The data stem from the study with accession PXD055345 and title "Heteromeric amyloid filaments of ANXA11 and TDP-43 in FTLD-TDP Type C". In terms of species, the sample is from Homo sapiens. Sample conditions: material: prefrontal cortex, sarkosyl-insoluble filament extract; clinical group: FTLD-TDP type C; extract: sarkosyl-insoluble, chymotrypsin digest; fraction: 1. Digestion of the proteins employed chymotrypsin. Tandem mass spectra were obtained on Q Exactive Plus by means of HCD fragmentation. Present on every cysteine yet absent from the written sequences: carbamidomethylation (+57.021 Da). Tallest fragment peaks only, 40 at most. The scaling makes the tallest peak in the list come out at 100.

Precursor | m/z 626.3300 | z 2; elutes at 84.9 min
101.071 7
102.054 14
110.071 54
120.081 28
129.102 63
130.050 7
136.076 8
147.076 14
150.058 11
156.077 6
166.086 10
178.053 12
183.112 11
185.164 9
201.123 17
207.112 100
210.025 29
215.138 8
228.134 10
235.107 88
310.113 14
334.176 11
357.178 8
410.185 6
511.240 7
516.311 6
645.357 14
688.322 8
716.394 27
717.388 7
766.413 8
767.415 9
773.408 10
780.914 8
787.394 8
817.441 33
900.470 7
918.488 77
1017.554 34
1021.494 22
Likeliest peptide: SFVTTAEREIV
Probability correct: 0.99
PTMs: none
Formula: C55H90N14O19
Theoretical neutral mass: 1250.6507 Da
Precursor error: -4.2 ppm
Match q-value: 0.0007
Observed mass: 1250.645 Da
What each peak is:
ion	m/z
imm E	102.054
imm F	120.081
internal VT-18	183.112
internal VT	201.123
a2	207.112
b2	235.107
b3	334.176
y4	516.311
y5	645.357
y6	716.394
y7	817.441
y8-18	900.470
y8	918.488
y9	1017.554
b9	1021.494